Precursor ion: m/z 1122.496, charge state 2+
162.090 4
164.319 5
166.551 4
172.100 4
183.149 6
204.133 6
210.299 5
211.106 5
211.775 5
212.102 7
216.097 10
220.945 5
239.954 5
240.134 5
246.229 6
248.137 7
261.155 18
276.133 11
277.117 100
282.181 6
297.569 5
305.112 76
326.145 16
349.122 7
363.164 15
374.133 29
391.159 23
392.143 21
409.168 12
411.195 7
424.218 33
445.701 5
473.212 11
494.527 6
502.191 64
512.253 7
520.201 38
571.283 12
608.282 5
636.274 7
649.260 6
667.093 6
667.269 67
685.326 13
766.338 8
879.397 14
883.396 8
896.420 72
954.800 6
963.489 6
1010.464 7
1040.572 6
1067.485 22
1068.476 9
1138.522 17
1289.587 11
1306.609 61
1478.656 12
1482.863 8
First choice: (+26)-DYSQFVGDPAAGNPNNFYGGK - probable
Modified residues: an acetaldehyde adduct on the N-terminus
Intensity explained: 82%
Bond coverage: 15 of 20
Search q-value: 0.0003
Taxon: Flavobacterium johnsoniae
Labelled peaks: 204.133 [y2], 212.102 [int. NP], 216.097 [int. SQ], 240.134 [int. PAA], 248.137 [int. QF-CO], 261.155 [y3], 276.133 [int. QF], 277.117 [a2], 305.112 [b2], 326.145 [int. NPN], 363.164 [int. SQF], 374.133 [b3-H2O], 392.143 [b3], 411.195 [int. PAAGN], 424.218 [y4], 473.212 [int. PNNF], 502.191 [b4-H2O], 520.201 [b4], 571.283 [y5], 636.274 [int. PNNFY], 649.260 [b5-H2O], 667.269 [b5], 685.326 [y6], 766.338 [b6], 879.397 [y8-NH3], 896.420 [y8], 1010.464 [y9], 1067.485 [y10], 1138.522 [y11], 1289.587 [y13-NH3], 1306.609 [y13], 1478.656 [y15]

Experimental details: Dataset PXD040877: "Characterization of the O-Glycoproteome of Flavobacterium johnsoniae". In terms of species, the sample is from Flavobacterium johnsoniae UW101. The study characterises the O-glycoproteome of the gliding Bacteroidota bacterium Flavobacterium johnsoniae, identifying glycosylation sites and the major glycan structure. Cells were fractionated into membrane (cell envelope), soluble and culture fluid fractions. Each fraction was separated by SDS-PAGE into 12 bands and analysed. Recorded for this sample: strain: UW101; material: soluble fraction; extract: SDS-PAGE gel bands, trypsin digest. Protease used: trypsin. The mass spectrometer was Orbitrap Fusion Lumos.